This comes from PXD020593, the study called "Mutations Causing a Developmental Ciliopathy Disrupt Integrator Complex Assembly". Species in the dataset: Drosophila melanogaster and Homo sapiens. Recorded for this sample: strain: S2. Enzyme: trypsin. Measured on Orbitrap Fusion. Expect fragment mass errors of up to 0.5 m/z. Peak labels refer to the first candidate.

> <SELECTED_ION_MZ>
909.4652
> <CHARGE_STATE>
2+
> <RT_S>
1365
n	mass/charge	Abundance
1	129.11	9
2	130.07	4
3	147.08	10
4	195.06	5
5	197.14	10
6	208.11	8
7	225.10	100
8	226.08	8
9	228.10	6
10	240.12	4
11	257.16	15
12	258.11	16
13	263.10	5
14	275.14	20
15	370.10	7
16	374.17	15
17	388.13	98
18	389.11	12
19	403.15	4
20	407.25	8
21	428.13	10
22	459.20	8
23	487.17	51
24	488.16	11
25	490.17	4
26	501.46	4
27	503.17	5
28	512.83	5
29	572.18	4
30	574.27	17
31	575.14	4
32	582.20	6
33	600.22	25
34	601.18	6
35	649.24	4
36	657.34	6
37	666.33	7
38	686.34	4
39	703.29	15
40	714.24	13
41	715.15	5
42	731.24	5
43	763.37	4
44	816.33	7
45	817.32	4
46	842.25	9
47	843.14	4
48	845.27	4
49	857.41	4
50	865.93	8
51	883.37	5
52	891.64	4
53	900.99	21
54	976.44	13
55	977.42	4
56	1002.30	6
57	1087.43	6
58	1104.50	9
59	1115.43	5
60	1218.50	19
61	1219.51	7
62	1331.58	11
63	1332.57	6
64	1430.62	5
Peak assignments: y1 147.08, y2 275.14, y3 374.17, y5 574.27, y6 703.29, y7 816.33, y8 976.44, y9 1104.50, y10 1218.50, y12 1430.62, y14++ 865.93, b2 225.10, b3 388.13, b5 600.22, b6 714.24, b7 842.25, b8 1002.30, b9 1115.43, y1-H2O 129.11, y2-H2O 257.16, y2-NH3 258.11, b3-H2O 370.10, b5-H2O 582.20, a2 197.14, a4 459.20, a5 572.18, b4 or y4 487.17, b11 or y11 1331.58, b3 M+1 389.11, y5 M+1 575.14, b5 M+1 601.18, b6 M+1 715.15, y7 M+1 817.32, b7 M+1 843.14, y8 M+1 977.42, y10 M+1 1219.51
Assignment: SHYVLNQC[Carbamidomethyl]IESLVQK
Probability: 0.99
Modified residues: carbamidomethylation on C8
Calculated mass: 1816.9142 Da
Bond coverage: 12 of 14
Precursor neutral mass: 1816.916 Da